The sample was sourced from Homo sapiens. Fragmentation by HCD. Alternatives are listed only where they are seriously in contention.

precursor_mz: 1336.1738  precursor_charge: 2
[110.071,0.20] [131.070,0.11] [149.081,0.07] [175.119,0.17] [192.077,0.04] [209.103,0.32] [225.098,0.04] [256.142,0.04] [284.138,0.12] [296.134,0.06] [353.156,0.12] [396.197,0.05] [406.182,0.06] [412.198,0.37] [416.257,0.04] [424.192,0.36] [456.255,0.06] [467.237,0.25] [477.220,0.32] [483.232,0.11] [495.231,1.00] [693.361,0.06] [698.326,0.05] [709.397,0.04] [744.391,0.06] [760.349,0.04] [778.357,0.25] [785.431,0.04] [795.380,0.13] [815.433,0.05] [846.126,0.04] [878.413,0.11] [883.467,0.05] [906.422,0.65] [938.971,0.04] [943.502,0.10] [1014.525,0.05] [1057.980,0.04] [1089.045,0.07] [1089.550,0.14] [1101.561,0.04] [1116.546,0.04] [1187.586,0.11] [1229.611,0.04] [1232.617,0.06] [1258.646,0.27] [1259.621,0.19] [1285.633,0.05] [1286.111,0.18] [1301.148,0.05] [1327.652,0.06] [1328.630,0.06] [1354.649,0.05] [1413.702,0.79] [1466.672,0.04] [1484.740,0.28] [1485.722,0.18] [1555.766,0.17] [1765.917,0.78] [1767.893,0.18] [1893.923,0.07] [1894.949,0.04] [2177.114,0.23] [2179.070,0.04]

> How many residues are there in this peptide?
27 residues in total.

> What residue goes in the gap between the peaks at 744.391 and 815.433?
The interval measures 71.042 and matches alanine (A), residue mass 71.037.

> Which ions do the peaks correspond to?
175.119 -> y1 +R; 416.257 -> y3 +LQ; 744.391 -> y6 +AEQ; 815.433 -> y7 +A; 943.502 -> y8 +Q; 1014.525 -> y9 +A; 1101.561 -> y10 +S; 1229.611 -> y12 +GA; 1413.702 -> y14 +PS; 1484.740 -> y15 +A; 1555.766 -> y16 +A; 1765.917 -> y18 +PL; 883.467 -> y18^2; 2177.114 -> y21 +PWQ; 1089.045 -> y21^2; 209.103 -> b2 +AH; 296.134 -> b3 +S; 353.156 -> b4 +G; 424.192 -> b5 +A; 495.231 -> b6 +A; 778.357 -> b8 +PW; 906.422 -> b9 +Q; 1116.546 -> b11 +PL; 1187.586 -> b12 +A; 1258.646 -> b13 +A; 938.971 -> y19-17^2; 406.182 -> b5-18; 477.220 -> b6-18; 760.349 -> b8-18; 396.197 -> a5; 467.237 -> a6; 1327.652 -> parent-17^2; 225.098 -> int. HS; 256.142 -> int. PW-28; 284.138 -> int. PW; 412.198 -> int. PWQ; 483.232 -> int. APWQ; 110.071 -> Imm-H; 1089.550 -> y21^2 M+1

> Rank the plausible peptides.
AHSGAAPWQPLAAPSGASAQAAEQLQR
Probability: 99%
Other candidates: none in contention

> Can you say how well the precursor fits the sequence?
m/z (calc) = 1336.1704; error = +2.5 ppm.

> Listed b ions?
b2, b3, b4, b5, b6, b8, b9, b11, b12 and b13.

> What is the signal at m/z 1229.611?
m/z 1229.611, ion y12, the last 12 residues (GASAQAAEQLQR), charge 1+.

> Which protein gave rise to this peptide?
Interleukin-1 receptor-associated kinase 1 (IRAK1, P51617), residues 554 to 580.